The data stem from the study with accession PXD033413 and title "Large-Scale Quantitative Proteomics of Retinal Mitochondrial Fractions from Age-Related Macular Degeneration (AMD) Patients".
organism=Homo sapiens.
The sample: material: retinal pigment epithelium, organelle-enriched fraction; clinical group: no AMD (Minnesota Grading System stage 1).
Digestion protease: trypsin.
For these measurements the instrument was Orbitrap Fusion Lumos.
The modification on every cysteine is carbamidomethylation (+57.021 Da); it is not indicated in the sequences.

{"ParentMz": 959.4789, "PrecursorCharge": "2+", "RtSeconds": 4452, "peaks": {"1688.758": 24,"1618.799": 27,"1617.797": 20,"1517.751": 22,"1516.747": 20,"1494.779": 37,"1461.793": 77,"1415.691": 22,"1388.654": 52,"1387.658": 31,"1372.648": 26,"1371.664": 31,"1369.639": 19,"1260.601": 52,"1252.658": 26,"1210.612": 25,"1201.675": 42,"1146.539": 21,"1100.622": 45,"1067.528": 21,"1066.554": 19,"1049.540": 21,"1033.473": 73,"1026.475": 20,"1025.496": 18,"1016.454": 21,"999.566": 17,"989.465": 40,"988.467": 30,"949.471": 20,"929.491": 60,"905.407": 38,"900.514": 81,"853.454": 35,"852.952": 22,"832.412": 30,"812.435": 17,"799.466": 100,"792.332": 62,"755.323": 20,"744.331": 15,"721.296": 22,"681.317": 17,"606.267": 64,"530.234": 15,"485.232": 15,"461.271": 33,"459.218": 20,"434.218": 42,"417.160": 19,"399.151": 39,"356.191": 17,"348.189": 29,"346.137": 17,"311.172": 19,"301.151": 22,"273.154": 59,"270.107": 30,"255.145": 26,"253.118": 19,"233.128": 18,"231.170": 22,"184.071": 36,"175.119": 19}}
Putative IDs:
* GSGVTTYSVHPGTVQSELV [fairly confident]
Modified residues: none
Calculated monoisotopic mass: 1916.9480 Da
Intensity explained: 21%
Protein: Retinol dehydrogenase 11 (RDH11, Q8TC12)
Location: 222-240
Order not shown by the fragments: G1-V4, S8-V9, P11-E17, L18-V19
Peak annotations: y9 at 929.49, a4 at 273.15, b10 at 989.47, b3-H2O at 184.07, y15 M+1 at 1618.80, y12 at 1252.66, y13 at 1415.69, y2 at 231.17, b4 at 301.15, y14 M+1 at 1517.75, y10-NH3 at 1049.54, y15 at 1617.80, y14 at 1516.75, y10 at 1066.55, b6-H2O at 485.23